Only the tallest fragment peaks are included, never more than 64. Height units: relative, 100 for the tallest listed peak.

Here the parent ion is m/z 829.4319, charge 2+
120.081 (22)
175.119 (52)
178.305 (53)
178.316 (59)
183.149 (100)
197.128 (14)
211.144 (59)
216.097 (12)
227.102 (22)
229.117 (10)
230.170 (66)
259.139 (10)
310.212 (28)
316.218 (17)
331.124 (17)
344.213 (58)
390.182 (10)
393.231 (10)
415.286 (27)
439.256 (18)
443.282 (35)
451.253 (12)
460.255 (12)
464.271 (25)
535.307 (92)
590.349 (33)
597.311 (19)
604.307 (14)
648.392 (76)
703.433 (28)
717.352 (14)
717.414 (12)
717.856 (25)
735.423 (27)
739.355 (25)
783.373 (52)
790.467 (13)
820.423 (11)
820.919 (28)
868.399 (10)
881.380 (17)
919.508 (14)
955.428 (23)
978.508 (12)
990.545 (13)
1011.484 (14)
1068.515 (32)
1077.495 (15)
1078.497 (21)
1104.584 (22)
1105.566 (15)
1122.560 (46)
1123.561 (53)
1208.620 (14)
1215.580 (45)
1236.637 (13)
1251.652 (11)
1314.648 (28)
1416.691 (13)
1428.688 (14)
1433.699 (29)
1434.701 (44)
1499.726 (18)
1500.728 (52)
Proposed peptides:
1) (tmt)-NVFLSEANFMTR (secure)
Formula: C71[13C]4H117N18[15N]O21S
Explained intensity: 35%
Bonds covered: 10 of 11
Protein match: 4-diphosphocytidyl-2-C-methyl-D-erythritol kinase, chloroplastic (ISPE, O81014)
Protein positions: 346-357
Species: Arabidopsis thaliana
Neutral mass: 1656.849 Da
Order taken from the database: M10-T11
Ion assignments: 120.081 = imm F, 175.119 = y1+, 230.170 = whole tag, 259.139 = y2-NH3+, 316.218 = a1+, 344.213 = b1+, 390.182 = y3-NH3+, 415.286 = a2+, 443.282 = b2+, 590.349 = b3+, 703.433 = b4+, 739.355 = y6+, 790.467 = b5+, 820.423 = prec-H2O++, 820.919 = prec-NH3++, 868.399 = y7+, 919.508 = b6+, 955.428 = y8+, 990.545 = b7+, 1068.515 = y9+, 1104.584 = b8+, 1215.580 = y10+, 1251.652 = b9+, 1314.648 = y11+

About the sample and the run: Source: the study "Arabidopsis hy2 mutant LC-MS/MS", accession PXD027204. Derived from Arabidopsis thaliana. Enzymatic digestion was performed using trypsin. The fragmentation method was HCD, and the measurements were made on Orbitrap Fusion Lumos.